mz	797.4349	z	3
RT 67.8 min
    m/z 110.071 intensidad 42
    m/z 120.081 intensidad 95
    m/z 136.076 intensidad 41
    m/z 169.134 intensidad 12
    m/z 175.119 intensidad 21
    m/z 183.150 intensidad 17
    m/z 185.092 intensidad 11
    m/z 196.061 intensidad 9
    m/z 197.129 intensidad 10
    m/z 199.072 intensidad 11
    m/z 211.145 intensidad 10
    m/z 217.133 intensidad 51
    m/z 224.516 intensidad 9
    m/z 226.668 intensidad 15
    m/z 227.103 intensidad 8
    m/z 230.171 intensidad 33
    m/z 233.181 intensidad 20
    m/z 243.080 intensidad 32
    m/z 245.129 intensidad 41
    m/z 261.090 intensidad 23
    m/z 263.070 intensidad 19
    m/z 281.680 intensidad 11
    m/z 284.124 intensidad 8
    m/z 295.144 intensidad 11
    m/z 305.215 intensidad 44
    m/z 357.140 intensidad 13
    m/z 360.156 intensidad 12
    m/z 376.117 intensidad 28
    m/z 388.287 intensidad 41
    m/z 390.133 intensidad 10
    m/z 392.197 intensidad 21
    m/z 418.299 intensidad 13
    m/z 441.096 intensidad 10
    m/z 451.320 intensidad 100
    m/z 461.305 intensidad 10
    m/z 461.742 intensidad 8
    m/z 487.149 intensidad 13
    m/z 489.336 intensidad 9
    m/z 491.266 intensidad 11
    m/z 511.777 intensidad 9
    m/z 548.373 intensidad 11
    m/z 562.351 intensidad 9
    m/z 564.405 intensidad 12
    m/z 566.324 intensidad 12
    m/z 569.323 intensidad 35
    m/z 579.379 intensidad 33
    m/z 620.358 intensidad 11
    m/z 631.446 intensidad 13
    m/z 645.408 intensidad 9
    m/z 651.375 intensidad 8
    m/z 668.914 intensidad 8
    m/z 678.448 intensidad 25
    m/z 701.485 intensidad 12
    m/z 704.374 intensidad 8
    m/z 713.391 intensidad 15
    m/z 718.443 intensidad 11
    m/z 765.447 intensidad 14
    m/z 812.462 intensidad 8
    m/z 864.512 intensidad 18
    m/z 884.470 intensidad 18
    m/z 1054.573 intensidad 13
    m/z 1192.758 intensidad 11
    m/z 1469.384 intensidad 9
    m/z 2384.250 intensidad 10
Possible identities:
1. [+42.0106]-SMEDPFFVVK[+304.2071]GEVQK[+304.2071] | 90%
Modified residues: acetylation on the N-terminus, a TMTpro tag on K10 and a TMTpro tag on K15
Molecular formula: C97[13C]14H174N20[15N]4O31S
Theoretical neutral mass: 2389.2849 Da
Mass error: -0.8 ppm
Matched intensity: 41%
Bond coverage: 6 of 14
Protein: Syntaxin-6 (STX6, O43752)
Location: 2-16
Species: Homo sapiens
Precursor neutral mass: 2389.283 Da
Peak annotations:
m/z 120.081: imm. F
m/z 243.080: b2-H2O
m/z 261.090: b2
m/z 281.680: y2-NH3²⁺
m/z 305.215: cleaved tag
m/z 360.156: int(DPF)
m/z 376.117: int(MED)
m/z 390.133: b3
m/z 392.197: int(PFF)
m/z 451.320: y1
m/z 487.149: b4-H2O
m/z 491.266: int(PFFV)
m/z 562.351: y2-NH3
m/z 579.379: y2
m/z 631.446: int(VVK[+304.2071])
m/z 678.448: y3
m/z 718.443: int(VK[+304.2071]GE)
m/z 864.512: y5

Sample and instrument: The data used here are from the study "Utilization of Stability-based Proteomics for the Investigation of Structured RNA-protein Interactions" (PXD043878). Taxonomy: Homo sapiens. Recorded for this sample: strain: LNCaP; material: nuclear lysate. The digesting enzyme was trypsin. Spectra were recorded on Orbitrap Exploris 480 using HCD fragmentation.